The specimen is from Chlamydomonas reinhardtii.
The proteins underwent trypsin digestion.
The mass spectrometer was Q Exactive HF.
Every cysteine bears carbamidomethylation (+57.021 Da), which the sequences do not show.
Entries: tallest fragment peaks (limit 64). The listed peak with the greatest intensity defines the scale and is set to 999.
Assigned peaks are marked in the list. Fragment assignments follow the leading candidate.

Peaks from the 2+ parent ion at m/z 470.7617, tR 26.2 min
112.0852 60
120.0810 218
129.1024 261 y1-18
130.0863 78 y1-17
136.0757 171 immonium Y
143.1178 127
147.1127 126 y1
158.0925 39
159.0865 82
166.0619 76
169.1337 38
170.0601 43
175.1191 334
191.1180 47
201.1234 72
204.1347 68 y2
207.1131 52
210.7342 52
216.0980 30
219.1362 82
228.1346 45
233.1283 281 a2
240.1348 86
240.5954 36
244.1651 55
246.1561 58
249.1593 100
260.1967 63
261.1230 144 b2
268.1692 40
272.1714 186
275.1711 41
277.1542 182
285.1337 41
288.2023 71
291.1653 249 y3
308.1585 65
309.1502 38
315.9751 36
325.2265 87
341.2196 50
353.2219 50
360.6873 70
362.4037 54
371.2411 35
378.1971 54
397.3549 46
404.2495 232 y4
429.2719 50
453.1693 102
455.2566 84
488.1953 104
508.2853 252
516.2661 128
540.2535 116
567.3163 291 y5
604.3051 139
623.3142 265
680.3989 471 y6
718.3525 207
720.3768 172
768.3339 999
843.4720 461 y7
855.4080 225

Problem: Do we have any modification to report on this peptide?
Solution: None to report.

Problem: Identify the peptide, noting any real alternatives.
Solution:
1. PYLYLSGK	high

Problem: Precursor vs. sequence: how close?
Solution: Computed m/z 470.7606, giving +2.4 ppm error.